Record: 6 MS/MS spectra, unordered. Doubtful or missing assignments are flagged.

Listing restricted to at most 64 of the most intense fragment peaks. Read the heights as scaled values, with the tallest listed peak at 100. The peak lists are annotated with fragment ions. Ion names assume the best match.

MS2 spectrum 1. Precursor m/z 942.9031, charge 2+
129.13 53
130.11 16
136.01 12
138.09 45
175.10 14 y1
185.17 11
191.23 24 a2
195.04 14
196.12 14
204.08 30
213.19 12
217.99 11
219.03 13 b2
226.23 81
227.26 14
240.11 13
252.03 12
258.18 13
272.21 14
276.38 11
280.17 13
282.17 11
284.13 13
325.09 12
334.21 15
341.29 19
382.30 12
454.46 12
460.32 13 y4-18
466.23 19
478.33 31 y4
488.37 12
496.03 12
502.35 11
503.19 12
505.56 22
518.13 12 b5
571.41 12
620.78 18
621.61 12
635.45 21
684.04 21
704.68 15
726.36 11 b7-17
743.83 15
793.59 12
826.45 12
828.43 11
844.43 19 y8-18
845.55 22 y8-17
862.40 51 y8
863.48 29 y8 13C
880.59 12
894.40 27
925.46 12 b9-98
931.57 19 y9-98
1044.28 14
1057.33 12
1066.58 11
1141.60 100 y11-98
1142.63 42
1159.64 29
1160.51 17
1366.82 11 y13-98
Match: SMSDPKPLS[Phospho]PTADESSR 0.98
Precursor error: -3.0 ppm
Share of listed intensity explained: 30%
Order taken from the database: S1-M2, S3-P5, K6-S9, P10-D13, E14-S16

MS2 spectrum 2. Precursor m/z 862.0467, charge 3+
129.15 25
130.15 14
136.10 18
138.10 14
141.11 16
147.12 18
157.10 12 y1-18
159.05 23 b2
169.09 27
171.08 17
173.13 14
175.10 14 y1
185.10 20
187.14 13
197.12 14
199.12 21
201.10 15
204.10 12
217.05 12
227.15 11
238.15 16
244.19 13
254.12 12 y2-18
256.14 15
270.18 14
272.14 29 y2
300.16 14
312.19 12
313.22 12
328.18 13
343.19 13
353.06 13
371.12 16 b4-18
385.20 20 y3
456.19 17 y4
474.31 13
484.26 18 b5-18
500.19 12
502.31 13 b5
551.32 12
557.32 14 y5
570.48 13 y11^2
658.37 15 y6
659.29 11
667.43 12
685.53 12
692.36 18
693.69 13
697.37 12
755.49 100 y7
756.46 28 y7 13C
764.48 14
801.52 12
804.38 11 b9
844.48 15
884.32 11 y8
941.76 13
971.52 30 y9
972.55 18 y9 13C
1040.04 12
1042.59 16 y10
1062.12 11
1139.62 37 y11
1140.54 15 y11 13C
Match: ASETLSGTGSEEDT[Phospho]PASEPTTALPR 0.45; or ASETLSGTGS[Phospho]EEDTPASEPTTALPR 0.35; or ASETLSGT[Phospho]GSEEDTPASEPTTALPR 0.05; or ASETLS[Phospho]GTGSEEDTPASEPTTALPR 0.05
Too few site-determining ions to place the modification firmly.

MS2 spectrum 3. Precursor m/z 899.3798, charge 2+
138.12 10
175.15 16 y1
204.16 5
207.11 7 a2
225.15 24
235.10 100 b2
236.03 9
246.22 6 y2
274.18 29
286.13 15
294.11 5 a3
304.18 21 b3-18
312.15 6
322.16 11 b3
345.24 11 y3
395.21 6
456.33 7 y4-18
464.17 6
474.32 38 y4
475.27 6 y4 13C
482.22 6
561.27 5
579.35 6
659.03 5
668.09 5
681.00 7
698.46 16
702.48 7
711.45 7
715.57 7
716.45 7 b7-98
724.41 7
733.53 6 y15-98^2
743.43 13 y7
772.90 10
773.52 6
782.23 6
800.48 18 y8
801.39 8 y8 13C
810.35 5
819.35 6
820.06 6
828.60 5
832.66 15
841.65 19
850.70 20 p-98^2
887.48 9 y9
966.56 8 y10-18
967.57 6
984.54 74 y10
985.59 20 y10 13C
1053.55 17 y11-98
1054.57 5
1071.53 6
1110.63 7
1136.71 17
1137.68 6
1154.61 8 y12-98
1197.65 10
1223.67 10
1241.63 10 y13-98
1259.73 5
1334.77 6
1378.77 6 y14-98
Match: HPSHSTS[Phospho]PSGPGDEVAR 0.55; or HPS[Phospho]HSTSPSGPGDEVAR 0.15; or HPSHST[Phospho]SPSGPGDEVAR 0.15; or HPSHS[Phospho]TSPSGPGDEVAR 0.10
Too few site-determining ions to place the modification firmly.

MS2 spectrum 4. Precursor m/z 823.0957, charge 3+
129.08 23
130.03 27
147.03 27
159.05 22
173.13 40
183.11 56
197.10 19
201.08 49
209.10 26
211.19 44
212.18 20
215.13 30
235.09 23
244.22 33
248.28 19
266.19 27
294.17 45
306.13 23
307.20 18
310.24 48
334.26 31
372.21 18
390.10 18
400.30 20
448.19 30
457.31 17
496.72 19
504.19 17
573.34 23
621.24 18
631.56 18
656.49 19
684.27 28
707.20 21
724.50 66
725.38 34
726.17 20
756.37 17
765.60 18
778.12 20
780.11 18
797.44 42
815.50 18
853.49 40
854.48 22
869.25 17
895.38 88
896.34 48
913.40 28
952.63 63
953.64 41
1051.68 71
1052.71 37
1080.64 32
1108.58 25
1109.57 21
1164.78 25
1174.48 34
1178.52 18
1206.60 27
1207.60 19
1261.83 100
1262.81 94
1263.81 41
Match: not identified

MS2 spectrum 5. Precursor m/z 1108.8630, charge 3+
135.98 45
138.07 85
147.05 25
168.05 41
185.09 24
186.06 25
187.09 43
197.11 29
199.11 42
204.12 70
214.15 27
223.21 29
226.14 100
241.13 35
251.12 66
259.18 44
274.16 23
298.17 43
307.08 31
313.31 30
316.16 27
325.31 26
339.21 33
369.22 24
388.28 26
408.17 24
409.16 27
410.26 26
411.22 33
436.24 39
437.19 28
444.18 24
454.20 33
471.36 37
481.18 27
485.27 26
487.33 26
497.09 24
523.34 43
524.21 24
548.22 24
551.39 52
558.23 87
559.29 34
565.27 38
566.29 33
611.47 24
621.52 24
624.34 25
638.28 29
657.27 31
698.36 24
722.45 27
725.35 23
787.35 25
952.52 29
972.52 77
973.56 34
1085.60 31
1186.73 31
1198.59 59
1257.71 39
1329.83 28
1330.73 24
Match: not identified

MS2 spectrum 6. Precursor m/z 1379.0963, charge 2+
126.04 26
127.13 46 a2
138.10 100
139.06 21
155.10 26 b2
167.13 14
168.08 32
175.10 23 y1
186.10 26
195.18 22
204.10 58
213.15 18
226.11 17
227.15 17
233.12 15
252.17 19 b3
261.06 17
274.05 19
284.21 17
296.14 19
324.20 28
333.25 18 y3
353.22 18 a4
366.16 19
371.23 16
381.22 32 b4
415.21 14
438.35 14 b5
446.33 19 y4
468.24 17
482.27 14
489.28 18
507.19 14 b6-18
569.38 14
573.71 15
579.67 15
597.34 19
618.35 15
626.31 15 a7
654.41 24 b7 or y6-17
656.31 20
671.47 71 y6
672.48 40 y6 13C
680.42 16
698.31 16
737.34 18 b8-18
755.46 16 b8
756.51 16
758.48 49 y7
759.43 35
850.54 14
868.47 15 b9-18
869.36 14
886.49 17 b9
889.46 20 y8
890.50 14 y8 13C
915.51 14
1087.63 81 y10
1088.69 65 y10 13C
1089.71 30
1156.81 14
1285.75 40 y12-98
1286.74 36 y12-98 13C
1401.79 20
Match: GPPEGSETMPYIDES[Phospho]PTMSPQLSAR 0.98
Precursor error: +2.5 ppm
Share of listed intensity explained: 47%
Order taken from the database: G1-P2, S6-T8, P10-S15, P16-T17, P20-Q21, S23-A24

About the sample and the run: Sample from Mus musculus. Mass spectrometer used: Orbitrap Fusion Lumos. Fragment tolerance: 0.5 m/z.